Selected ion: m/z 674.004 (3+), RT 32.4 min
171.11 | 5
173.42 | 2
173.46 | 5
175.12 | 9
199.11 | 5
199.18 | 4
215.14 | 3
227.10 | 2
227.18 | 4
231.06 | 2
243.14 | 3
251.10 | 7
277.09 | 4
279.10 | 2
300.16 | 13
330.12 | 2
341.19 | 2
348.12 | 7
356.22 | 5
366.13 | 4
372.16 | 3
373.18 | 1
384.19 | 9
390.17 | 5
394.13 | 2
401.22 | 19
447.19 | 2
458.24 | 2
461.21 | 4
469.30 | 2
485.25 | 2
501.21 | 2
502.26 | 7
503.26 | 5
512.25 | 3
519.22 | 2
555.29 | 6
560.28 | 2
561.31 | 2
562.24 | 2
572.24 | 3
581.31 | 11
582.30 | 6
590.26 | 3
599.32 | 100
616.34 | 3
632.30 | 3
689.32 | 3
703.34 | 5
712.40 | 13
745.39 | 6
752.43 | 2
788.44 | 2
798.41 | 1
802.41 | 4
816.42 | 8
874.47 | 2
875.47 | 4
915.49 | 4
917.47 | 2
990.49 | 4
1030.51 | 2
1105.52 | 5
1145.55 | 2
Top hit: ILELM(+15.99)EAVDN(+0.98)YIPTPER [very high, 99%]
PTMs: oxidation on M5 and deamidation on N10
Elemental formula: C89H142N20O31S
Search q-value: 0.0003
From protein: Elongation factor Tu (tuf, Q8R603)
Precursor neutral mass: 2018.990 Da
Peak annotations:
int AV	171.11
y1	175.12
int PT	199.11
a2	199.18
int LE-CO	215.14
int PE	227.10
b2	227.18
int DN(+0.98)	231.06
int LE	243.14
int N(+0.98)Y-CO	251.10
int M(+15.99)E	277.09
int N(+0.98)Y	279.10
y5++	300.16
int M(+15.99)EA	348.12
b3	356.22
int ELM(+15.99)-H2O	372.16
y3-NH3	384.19
int ELM(+15.99)	390.17
int DN(+0.98)Y	394.13
y3	401.22
int M(+15.99)EAV	447.19
int LM(+15.99)EA	461.21
b4	469.30
y4	502.26
int LELM(+15.99)	503.26
y5-H2O	581.31
y5	599.32
b5	616.34
y6	712.40
b7-CH4SO	752.43
b7-H2O	798.41
b7	816.42
y7	875.47
b8	915.49
y8	990.49
b9	1030.51
y9	1105.52
b10	1145.55

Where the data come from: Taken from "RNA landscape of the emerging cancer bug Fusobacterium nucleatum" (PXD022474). Taxonomy: Fusobacterium nucleatum subsp. nucleatum ATCC 23726. Sample details: strain: ATCC 23726. Protein digestion was performed with trypsin. Setup: Orbitrap Fusion, HCD.